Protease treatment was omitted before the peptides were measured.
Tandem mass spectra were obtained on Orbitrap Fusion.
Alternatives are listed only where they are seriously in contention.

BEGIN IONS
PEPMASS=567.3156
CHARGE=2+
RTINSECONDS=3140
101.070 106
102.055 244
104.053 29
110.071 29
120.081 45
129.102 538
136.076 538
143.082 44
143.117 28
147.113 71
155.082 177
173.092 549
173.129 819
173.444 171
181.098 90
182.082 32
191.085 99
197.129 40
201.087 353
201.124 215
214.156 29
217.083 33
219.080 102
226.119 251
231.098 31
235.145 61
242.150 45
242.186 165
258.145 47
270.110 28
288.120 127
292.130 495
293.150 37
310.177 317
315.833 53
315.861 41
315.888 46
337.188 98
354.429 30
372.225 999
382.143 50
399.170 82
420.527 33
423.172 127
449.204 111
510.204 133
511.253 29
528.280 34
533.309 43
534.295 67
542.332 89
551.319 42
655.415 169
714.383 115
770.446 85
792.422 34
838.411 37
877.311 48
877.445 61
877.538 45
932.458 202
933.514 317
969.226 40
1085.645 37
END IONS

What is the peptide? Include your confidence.
TVYDLGIPQK
ID confidence: 99%

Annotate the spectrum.
372.23: y3, 173.13: a2, 129.10: y1-H2O, 136.08: immonium Y, 933.51: y8, 201.12: b2, 655.42: y6, 449.20: int. YDLG, 101.07: immonium Q, 542.33: y5, 770.45: y7, 147.11: y1, 258.15: y2-NH3
Likely co-fragmented peptide: AESMYQIKY [z=2] - 182.08: y1, 201.09: b2, 288.12: b3, 310.18: y2, 551.32: y4, 714.38: y5, 932.46: y7